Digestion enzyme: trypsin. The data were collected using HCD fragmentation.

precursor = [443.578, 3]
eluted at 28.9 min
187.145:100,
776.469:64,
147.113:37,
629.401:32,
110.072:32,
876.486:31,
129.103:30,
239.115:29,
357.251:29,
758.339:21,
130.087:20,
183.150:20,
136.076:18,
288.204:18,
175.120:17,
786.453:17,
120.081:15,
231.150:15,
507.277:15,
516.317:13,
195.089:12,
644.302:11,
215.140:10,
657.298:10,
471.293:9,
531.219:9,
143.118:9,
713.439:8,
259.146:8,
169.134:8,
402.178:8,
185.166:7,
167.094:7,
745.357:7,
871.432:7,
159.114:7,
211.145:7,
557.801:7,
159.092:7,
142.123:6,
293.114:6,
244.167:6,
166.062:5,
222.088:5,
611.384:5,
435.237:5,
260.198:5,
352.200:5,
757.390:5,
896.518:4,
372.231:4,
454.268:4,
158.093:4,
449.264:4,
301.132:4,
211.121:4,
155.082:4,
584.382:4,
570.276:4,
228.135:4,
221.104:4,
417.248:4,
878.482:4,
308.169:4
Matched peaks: 110.072 is H immonium, 129.103 is y1-H2O, 130.087 is y1-NH3, 136.076 is Y immonium, 147.113 is y1, 187.145 is a2, 215.140 is b2, 260.198 is y2, 352.200 is int. LTH, 357.251 is y3, 402.178 is int. THY, 435.237 is b4-H2O, 454.268 is y4-NH3, 471.293 is y4, 507.277 is y8 2+, 531.219 is int. THYE, 557.801 is y9 2+, 584.382 is y5, 745.357 is b6, 876.486 is y7
First choice: TLTHYELNPIK
Certainty: possible
Not ruled out: TLTHYELNPLK (possible)